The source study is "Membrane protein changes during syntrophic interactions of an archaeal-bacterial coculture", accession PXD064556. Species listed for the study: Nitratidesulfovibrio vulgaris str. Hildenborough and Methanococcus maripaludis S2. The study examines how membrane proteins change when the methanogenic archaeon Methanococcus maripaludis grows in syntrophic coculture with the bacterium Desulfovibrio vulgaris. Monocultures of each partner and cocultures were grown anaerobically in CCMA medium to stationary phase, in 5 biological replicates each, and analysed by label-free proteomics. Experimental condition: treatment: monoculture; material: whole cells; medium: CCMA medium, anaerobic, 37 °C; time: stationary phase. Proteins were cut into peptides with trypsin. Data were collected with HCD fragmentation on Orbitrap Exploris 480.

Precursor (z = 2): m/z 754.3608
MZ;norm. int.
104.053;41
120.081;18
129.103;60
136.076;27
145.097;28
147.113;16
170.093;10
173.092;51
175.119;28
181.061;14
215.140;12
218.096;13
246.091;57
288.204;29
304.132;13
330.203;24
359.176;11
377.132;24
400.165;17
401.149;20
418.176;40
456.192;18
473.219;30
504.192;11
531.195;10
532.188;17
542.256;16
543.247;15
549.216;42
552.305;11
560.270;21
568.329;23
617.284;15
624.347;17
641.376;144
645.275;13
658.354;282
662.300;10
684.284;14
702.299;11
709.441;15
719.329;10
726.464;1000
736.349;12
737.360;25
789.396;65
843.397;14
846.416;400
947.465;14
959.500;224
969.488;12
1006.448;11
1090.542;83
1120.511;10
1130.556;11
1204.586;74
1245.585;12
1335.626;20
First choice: TAMNMLGMPSGELR (99%)
PTMs: none; Error: +5.1 ppm; Explained intensity: 49%; Source protein: 4-hydroxy-tetrahydrodipicolinate synthase (dapA, Q6LZP8); Protein positions: 251-264; Protein's organism: Methanococcus maripaludis; Observed mass: 1506.707 Da; Order taken from the database: T1-A2, P9-E12
Peaks accounted for:
* 175.12 = y1
* 288.20 = y2
* 658.35 = y6
* 789.40 = y7
* 846.42 = y8
* 959.50 = y9
* 1090.54 = y10
* 1204.59 = y11
* 1335.63 = y12
* 173.09 = b2
* 304.13 = b3
* 418.18 = b4
* 549.22 = b5
* 662.30 = b6
* 719.33 = b7
* 400.17 = b4-H2O
* 401.15 = b4-NH3
* 532.19 = b5-NH3
* 645.28 = b6-NH3
* 702.30 = b7-NH3
* 145.10 = a2
* 218.10 = MN-CO internal
* 246.09 = MN internal
* 359.18 = NML internal
* 377.13 = MNM internal
* 104.05 = Imm-M